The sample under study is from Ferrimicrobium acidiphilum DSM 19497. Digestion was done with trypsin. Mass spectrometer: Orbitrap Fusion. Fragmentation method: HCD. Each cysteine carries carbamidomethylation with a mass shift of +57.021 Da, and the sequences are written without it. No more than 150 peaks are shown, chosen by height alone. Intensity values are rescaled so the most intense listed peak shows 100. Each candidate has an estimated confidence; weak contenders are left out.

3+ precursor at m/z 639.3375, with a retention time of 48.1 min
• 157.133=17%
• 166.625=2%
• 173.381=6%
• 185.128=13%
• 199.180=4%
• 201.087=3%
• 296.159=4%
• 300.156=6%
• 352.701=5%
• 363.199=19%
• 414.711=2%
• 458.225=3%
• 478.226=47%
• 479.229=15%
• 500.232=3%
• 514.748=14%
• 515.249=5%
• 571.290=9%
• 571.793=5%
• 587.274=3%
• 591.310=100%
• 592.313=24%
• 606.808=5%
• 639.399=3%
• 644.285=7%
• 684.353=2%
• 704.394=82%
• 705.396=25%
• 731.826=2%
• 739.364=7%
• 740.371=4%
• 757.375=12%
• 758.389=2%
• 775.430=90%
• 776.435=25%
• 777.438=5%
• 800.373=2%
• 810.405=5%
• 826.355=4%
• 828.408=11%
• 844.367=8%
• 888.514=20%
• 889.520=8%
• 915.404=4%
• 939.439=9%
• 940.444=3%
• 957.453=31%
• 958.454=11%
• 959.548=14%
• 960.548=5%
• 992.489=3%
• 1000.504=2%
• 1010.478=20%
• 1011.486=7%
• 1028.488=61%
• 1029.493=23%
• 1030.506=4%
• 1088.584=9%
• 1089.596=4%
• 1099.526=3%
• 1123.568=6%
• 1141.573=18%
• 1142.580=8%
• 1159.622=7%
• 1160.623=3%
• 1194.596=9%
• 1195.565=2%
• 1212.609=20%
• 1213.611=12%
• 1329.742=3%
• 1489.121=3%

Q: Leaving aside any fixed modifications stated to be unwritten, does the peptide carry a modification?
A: No, none.

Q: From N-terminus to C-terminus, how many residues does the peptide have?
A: Residue count: 19.

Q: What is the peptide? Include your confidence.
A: ALDGTEGLAEALAIIDSTR
Certainty: secure, 99%
Other candidates: none

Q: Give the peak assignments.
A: 363.199 (y3), 478.226 (y4), 591.310 (y5), 296.159 (y5 2+), 704.394 (y6), 352.701 (y6 2+), 775.430 (y7), 888.514 (y8), 959.548 (y9), 1159.622 (y11), 1329.742 (y13), 185.128 (b2), 300.156 (b3), 458.225 (b5), 644.285 (b7), 757.375 (b8), 828.408 (b9), 957.453 (b10), 1028.488 (b11), 1141.573 (b12), 1212.609 (b13), 739.364 (b8-H2O), 810.405 (b9-H2O), 939.439 (b10-H2O), 1010.478 (b11-H2O), 1123.568 (b12-H2O), 1194.596 (b13-H2O), 157.133 (a2), 201.087 (internal AE), 479.229 (y4 isotope), 592.313 (y5 isotope), 705.396 (y6 isotope), 740.371 (b8-H2O isotope), 776.435 (y7 isotope), 777.438 (y7 2nd isotope), 889.520 (y8 isotope), 940.444 (b10-H2O isotope), 958.454 (b10 isotope), 960.548 (y9 isotope), 1011.486 (b11-H2O isotope), 1029.493 (b11 isotope), 1030.506 (b11 2nd isotope), 1142.580 (b12 isotope), 1160.623 (y11 isotope), 1213.611 (b13 isotope)

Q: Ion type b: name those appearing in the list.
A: b2, b3, b5, b7, b8, b9, b10, b11, b12 and b13.